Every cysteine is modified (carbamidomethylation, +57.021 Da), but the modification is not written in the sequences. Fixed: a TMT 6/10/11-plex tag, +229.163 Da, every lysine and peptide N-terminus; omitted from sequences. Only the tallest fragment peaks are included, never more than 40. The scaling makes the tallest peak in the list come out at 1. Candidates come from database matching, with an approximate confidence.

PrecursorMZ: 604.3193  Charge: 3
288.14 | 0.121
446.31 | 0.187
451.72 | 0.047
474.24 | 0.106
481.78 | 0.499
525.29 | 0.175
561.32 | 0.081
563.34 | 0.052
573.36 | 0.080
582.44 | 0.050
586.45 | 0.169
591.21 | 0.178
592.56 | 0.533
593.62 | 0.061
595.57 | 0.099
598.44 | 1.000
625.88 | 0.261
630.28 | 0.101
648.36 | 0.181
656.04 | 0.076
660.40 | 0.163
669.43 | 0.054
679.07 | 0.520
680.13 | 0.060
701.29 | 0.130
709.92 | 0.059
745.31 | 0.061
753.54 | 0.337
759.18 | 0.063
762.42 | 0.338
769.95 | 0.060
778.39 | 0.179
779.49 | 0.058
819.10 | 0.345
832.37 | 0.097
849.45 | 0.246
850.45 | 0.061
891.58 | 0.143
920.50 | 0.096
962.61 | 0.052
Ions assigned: 288.14 is y2, 474.24 is y3, 561.32 is y4, 648.36 is y5, 762.42 is y6, 849.45 is y7, 920.50 is y8, 563.34 is b2, 778.39 is b5, 891.58 is b6, 446.31 is b6²⁺, 962.61 is b7, 481.78 is b7²⁺, 525.29 is b8²⁺, 582.44 is b9²⁺, 625.88 is b10²⁺, 669.43 is b11²⁺, 819.10 is b13²⁺, 630.28 is y5-H2O, 745.31 is y6-NH3, 832.37 is y7-NH3, 451.72 is y8-H2O²⁺, 573.36 is b9-H2O²⁺, 660.40 is b11-H2O²⁺, 753.54 is b12-H2O²⁺, 598.44 is precursor-H2O³⁺, 779.49 is b5 isotope, 850.45 is y7 isotope
Leading candidate: WFSAGLASNSSWLR [very strong]
Modified residues: only the fixed ones
Molecular formula: C81[13C]4H124N21[15N]O22
Precursor mass error: -0.2 ppm
Bond coverage: 10 of 13

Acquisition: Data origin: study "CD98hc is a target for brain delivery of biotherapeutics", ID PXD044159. Sample species: Homo sapiens. Protease: trypsin. MS instrument: Orbitrap Fusion | fragmentation: CID. Fragments were measured at unit resolution, so match them within 0.5 m/z.